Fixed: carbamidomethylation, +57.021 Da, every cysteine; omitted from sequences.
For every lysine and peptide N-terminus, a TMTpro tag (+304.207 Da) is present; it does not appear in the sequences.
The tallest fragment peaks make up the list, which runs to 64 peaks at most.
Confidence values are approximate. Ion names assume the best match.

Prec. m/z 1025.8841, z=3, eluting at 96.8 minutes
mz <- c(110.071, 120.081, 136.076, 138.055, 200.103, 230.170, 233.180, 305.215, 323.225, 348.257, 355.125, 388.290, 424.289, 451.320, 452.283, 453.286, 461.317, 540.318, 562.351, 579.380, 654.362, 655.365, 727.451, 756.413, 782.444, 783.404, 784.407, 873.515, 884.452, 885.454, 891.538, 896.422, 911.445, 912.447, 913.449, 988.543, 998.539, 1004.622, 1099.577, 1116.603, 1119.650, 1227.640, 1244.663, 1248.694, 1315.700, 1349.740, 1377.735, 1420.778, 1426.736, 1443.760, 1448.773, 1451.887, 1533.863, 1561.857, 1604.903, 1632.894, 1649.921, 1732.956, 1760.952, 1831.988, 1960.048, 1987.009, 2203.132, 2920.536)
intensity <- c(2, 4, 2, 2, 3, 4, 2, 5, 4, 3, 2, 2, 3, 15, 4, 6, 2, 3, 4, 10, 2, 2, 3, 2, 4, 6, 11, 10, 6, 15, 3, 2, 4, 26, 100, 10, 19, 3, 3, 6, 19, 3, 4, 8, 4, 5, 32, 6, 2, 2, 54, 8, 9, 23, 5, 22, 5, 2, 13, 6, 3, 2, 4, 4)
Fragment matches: y1 (451.320), y2 (579.380), y4 (873.515), y5 (988.543), y6 (1116.603), y7 (1244.663), y8 (1315.700), y9 (1443.760), b1 (461.317), b5 (891.538), b6 (1004.622), b7 (1119.650), b8 (1248.694), b9 (1377.735), b10 (1448.773), b11 (1561.857), b12 (1632.894), b13 (1760.952), b14 (1831.988), b15 (1960.048), b17 (2203.132), y2-17 (562.351), y6-17 (1099.577), y7-17 (1227.640), y9-17 (1426.736), a9 (1349.740), a10 (1420.778), a11 (1533.863), a12 (1604.903), a13 (1732.956), internal AQ (200.103), imm(F) (120.081), imm(Y) (136.076), whole tag (305.215)
Proposed peptide: RPAVYIDEEALAQAQQDFFQK
Chance of being right: 0.99
Precursor mass error: -0.6 ppm
Explained intensity: 55%
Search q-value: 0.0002
Protein match: Laforin (Epm2a, Q91XQ2)
Protein positions: 300-320
Order not fixed by the main ion series: P2-Y5

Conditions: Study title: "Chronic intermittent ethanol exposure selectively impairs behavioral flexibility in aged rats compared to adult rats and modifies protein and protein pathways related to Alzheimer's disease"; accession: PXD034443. The sample material stems from Rattus norvegicus. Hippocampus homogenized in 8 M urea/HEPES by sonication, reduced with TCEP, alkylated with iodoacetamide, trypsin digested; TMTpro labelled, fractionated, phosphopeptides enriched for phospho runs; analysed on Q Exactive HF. Sample details: material: hippocampus; time: young adult (8 weeks old at start); tmt mix: ethanol gavage and water gavage rats; fraction: 3. Digested with trypsin. The peptides were measured on Q Exactive HF.